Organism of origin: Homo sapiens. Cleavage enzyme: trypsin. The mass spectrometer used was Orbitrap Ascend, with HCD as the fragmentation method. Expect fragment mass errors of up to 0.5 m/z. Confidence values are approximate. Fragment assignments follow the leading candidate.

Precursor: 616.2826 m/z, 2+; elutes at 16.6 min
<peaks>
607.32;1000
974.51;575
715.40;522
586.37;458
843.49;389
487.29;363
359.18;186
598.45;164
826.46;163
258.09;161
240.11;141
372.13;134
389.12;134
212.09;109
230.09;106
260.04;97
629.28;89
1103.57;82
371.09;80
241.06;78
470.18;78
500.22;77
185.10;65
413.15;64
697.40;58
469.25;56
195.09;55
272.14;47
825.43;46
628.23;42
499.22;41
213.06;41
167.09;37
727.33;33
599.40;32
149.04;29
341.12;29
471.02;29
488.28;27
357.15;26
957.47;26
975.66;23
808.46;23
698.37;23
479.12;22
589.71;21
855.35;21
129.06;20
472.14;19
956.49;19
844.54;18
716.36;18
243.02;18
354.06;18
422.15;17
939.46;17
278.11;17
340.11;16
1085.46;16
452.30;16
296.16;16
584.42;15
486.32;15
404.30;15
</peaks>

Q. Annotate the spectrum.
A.
| m/z | ion |
|---|---|
| 185.10 | y(1) +R(+10.01) |
| 272.14 | y(2) +S |
| 359.18 | y(3) +S |
| 487.29 | y(4) +Q |
| 586.37 | y(5) +V |
| 715.40 | y(6) +E |
| 843.49 | y(7) +Q |
| 974.51 | y(8) +M |
| 1103.57 | y(9) +E |
| 258.09 | b(2) +QE |
| 389.12 | b(3) +M |
| 167.09 | y(1)-H2O |
| 341.12 | y(3)-H2O |
| 469.25 | y(4)-H2O |
| 470.18 | y(4)-NH3 |
| 697.40 | y(6)-H2O |
| 825.43 | y(7)-H2O |
| 826.46 | y(7)-NH3 |
| 956.49 | y(8)-H2O |
| 957.47 | y(8)-NH3 |
| 240.11 | b(2)-H2O |
| 371.09 | b(3)-H2O |
| 372.13 | b(3)-NH3 |
| 499.22 | b(4)-H2O |
| 500.22 | b(4)-NH3 |
| 628.23 | b(5)-H2O |
| 629.28 | b(5)-NH3 |
| 727.33 | b(6)-H2O |
| 855.35 | b(7)-H2O |
| 230.09 | a(2) |
| 607.32 | p-H2O 2+ |
| 471.02 | y(4)-NH3 isotope |
| 488.28 | y(4) isotope |
| 716.36 | y(6) isotope |
| 844.54 | y(7) isotope |
| 975.66 | y(8) isotope |

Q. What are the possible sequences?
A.
* QEMQEVQSSR(+10.01), probability 0.99

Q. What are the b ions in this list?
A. b2 and b3.